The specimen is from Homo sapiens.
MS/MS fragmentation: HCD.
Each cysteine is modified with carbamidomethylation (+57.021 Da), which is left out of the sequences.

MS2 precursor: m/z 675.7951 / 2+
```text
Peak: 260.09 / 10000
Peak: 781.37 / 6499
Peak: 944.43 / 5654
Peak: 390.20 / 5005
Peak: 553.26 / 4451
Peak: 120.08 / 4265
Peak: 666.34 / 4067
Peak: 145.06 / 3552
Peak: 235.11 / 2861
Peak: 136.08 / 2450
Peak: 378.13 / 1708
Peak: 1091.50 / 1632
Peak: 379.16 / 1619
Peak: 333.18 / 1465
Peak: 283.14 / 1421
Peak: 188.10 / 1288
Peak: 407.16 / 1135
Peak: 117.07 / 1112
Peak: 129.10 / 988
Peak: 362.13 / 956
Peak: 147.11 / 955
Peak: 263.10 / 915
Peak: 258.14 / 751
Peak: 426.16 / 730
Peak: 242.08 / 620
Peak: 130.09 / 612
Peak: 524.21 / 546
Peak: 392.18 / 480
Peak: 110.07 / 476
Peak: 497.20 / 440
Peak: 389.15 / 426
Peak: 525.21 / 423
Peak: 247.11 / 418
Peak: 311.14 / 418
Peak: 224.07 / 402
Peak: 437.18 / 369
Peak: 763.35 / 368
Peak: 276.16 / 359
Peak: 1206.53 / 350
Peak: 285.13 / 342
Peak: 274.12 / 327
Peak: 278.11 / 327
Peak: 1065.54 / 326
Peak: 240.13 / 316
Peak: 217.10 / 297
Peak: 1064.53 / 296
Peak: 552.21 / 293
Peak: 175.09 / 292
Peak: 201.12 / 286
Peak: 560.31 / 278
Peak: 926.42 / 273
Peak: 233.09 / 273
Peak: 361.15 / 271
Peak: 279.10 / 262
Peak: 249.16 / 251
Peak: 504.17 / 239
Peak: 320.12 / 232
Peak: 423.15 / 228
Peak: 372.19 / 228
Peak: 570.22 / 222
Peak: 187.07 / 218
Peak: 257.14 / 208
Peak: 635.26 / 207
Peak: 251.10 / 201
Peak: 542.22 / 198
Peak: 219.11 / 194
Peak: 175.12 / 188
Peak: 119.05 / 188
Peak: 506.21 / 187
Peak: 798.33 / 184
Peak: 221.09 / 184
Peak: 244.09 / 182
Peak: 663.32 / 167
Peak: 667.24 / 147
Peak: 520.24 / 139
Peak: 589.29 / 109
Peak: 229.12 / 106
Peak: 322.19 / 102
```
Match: SGDFYDLYGGEK
Probability: 99%
Calculated mass: 1349.5776 Da | Bond coverage: 10 of 11 | Protein match: Tyrosine-protein phosphatase non-receptor type 6 (PTPN6, P29350) | Protein positions: 57-68 | Residues the ladder does not order: S1-G2
Assigned peaks:
a2: 117.07
immonium F: 120.08
y1-H2O: 129.10
y1-NH3: 130.09
immonium Y: 136.08
b2: 145.06
y1: 147.11
internal GE: 187.07
internal DL-CO: 201.12
internal YG: 221.09
internal DL: 229.12
internal DF-CO: 235.11
b3-H2O: 242.08
internal GGE: 244.09
internal YD-CO: 251.10
y2-H2O: 258.14
b3: 260.09
internal DF: 263.10
y2: 276.16
internal YGG: 278.11
internal YD: 279.10
internal FY-CO: 283.14
internal FY: 311.14
internal GDF: 320.12
y3: 333.18
y4-H2O: 372.19
a4: 379.16
b4-H2O: 389.15
y4: 390.20
internal YDL: 392.18
b4: 407.16
internal DFY: 426.16
a5: 542.22
b5-H2O: 552.21
y5: 553.26
b5: 570.22
y6: 666.34
b6-H2O: 667.24
y7-H2O: 763.35
y7: 781.37
b7: 798.33
y8-H2O: 926.42
y8: 944.43
y9: 1091.50
y10: 1206.53